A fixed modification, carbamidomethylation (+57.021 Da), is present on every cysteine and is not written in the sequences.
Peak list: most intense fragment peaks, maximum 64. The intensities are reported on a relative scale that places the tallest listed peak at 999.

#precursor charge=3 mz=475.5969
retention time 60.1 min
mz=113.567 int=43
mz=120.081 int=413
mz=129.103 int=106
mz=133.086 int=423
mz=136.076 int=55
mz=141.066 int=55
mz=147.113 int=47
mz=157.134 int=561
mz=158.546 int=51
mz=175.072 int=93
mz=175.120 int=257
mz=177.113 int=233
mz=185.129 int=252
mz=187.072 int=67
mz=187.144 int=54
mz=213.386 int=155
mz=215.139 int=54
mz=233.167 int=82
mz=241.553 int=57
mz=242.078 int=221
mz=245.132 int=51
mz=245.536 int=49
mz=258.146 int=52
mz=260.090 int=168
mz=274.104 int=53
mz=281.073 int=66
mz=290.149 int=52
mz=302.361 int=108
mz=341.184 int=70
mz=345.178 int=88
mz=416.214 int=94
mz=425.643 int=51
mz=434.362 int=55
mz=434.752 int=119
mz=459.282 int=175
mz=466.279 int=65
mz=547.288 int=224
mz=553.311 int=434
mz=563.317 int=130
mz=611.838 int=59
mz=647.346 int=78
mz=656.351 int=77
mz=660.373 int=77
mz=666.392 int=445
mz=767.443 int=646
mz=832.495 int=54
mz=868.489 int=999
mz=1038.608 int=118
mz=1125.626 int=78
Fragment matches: y7 = 868.489, y6 = 767.443, a2 = 157.134, y5 = 666.392, y4 = 553.311, y1 = 175.120, b2 = 185.129, internal DSG-18 = 242.078, internal DSG = 260.090, y10^2 = 563.317, y7^2 = 434.752, y9 = 1038.608, y10 = 1125.626, y12-18^2 = 647.346, y12^2 = 656.351, internal AD = 187.072, y3 = 466.279, immonium Y = 136.076, internal LT-28 = 187.144, internal LT = 215.139, internal ADS = 274.104, internal SGL = 258.146
Putative peptide: IADSGLTTLSYKR (99%)
Molecular formula: C62H105N17O21 | Monoisotopic mass: 1423.7671 Da | Intensity explained: 62% | Bonds covered: 10 of 12 | Protein's organism: Saccharomyces cerevisiae | Observed mass: 1423.769 Da | Stretches of unproven order: G5-L6, Y11-K12

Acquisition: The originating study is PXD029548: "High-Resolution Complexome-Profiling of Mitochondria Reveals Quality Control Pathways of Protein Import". The sample material stems from Saccharomyces cerevisiae. Complexome profiling of yeast mitochondria: digitonin-solubilised mitochondrial protein assemblies were separated by blue native gel electrophoresis, the gel lane was cryo-sliced into 0.3 mm slices and each slice was analysed by quantitative LC-MS to build abundance-mass profiles for the mitochondrial proteome. The profiles were used to find assemblies and quality-control factors at the protein import gate. Experimental condition: material: isolated mitochondria; extract: digitonin-solubilised protein complexes, blue native gel slice; fraction: gel slice 113. The sample was digested using trypsin. Tandem mass spectra were obtained on Orbitrap Exploris 480.